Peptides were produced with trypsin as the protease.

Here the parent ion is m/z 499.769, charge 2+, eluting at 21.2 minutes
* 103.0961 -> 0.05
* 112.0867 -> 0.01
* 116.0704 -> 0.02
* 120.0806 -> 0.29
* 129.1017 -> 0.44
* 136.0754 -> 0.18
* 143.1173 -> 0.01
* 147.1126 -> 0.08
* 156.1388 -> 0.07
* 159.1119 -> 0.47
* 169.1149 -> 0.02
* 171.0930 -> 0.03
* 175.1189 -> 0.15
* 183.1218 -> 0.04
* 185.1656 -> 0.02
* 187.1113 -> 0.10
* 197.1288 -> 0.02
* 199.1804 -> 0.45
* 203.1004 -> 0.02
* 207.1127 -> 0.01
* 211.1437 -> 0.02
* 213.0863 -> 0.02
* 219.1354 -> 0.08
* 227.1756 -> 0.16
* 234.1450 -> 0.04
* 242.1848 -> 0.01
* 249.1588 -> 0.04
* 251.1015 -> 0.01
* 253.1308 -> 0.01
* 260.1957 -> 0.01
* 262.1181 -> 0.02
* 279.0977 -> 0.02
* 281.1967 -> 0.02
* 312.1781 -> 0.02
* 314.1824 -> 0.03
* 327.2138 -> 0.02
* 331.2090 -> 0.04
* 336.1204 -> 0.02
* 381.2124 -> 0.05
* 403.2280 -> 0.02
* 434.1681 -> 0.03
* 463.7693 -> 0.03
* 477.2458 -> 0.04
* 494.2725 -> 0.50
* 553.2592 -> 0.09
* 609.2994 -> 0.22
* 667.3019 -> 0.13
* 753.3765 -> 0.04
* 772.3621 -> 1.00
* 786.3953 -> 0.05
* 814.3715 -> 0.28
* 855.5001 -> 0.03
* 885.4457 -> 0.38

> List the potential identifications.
{"ILYDYGVR": 0.99}

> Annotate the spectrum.
  112.0867 Imm-R-NH3
  136.0754 Imm-Y
  175.1189 y1+
  199.1804 a2+
  227.1756 b2+
  251.1015 internal YD-CO
  279.0977 internal YD
  314.1824 y3-NH3+
  331.2090 y3+
  336.1204 internal DYG
  477.2458 y4-NH3+
  494.2725 y4+
  609.2994 y5+
  772.3621 y6+
  885.4457 y7+

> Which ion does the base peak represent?
The peak at m/z 772.3621 comes from y6+, that is, the last 6 residues (YDYGVR), charge 1+.

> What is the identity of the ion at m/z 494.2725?
The m/z 494.2725 peak is y4+, meaning the last 4 residues (YGVR), charge 1+.